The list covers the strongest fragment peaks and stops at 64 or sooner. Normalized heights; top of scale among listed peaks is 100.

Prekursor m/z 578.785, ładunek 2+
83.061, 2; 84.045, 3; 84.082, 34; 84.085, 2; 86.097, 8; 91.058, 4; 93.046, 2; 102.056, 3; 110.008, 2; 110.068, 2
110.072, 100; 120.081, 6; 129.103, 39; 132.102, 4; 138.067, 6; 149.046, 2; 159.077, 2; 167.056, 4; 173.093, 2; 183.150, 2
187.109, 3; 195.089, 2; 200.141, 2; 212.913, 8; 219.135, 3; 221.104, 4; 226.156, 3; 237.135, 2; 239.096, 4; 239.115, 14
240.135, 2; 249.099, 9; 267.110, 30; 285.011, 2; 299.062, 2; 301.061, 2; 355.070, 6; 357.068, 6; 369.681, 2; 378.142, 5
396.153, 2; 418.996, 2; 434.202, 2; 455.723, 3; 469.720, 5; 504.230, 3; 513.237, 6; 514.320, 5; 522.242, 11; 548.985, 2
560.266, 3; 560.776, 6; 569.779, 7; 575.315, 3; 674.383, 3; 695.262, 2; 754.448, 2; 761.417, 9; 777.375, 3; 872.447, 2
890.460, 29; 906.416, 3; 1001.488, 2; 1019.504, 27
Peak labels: {"110.07": "immonium H", "267.11": "b2", "890.46": "y8", "1019.50": "y9", "239.12": "a2", "761.42": "y7", "249.10": "b2-H2O", "86.10": "immonium L/I", "569.78": "precursor-H2O²⁺", "513.24": "b9²⁺", "469.72": "b8²⁺", "378.14": "b3-H2O", "132.10": "y1", "219.14": "y2", "504.23": "b9-H2O²⁺", "84.05": "immonium E-H2O", "102.06": "immonium E", "674.38": "y6", "187.11": "int. SV", "575.32": "y5", "872.45": "y8-H2O", "434.20": "b7²⁺", "1001.49": "y9-H2O", "396.15": "b3", "369.68": "b6²⁺", "159.08": "int. AS"}
First choice: HEESVREASL [99%]
Molecular formula: C47H77N15O19
Calculated mass: 1155.5520 Da
Matched intensity: 60%
Bonds covered: 9 of 9
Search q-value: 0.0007
Order taken from the database: none

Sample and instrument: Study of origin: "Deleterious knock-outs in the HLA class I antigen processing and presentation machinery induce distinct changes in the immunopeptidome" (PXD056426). Sample from Homo sapiens. Recorded for this sample: strain: HAP1; material: cultured cells; extract: HLA class I immunopeptides (W6/32 immunoprecipitation). There was no protease digestion in this experiment. Fragment spectra were generated by HCD and measured on Q Exactive HF.